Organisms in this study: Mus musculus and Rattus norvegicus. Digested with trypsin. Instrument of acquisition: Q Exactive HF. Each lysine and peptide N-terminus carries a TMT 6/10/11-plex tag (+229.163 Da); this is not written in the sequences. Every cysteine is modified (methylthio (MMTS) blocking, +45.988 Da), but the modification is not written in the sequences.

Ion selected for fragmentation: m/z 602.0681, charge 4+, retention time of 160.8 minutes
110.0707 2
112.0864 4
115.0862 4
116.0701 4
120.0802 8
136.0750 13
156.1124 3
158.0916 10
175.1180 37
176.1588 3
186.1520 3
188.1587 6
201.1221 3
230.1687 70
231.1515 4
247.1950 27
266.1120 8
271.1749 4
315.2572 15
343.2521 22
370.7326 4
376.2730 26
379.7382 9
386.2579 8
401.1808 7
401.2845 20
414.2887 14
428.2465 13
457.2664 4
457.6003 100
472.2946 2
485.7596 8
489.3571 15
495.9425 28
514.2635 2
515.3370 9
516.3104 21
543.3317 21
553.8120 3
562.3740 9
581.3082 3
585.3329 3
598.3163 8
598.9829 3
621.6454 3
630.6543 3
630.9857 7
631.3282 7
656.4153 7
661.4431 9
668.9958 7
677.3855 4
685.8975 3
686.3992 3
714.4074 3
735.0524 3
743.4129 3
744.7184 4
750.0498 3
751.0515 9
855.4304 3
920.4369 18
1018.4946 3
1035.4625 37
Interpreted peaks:
y1+	175.1180
y3+	401.2845
y4+	516.3104
y9++	685.8975
y9+++	457.6003
y10++	743.4129
y10+++	495.9425
y13+++	621.6454
b1+	343.2521
b2+	414.2887
b3+	543.3317
b4+	656.4153
b6+	920.4369
b7+	1035.4625
b12+++	630.6543
b13+++	668.9958
y1-NH3+	158.0916
y2-NH3+	271.1749
y9-NH3++	677.3855
a1+	315.2572
a3+	515.3370
imm. R-NH3	112.0864
intact tag	230.1687
b12+++ 13C	630.9857
y9++ 13C	686.3992
Peptide: IAELCDDPKERDDILR [99%]
Modifications: only the fixed ones
Chemical formula: C96[13C]8H175N25[15N]2O33S2
Precursor error: -2.6 ppm
Share of listed intensity explained: 64%
Bonds covered: 9 of 15
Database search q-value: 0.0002
Precursor neutral mass: 2404.243 Da
Residues whose order the peaks leave open: C5-D6, P8-D12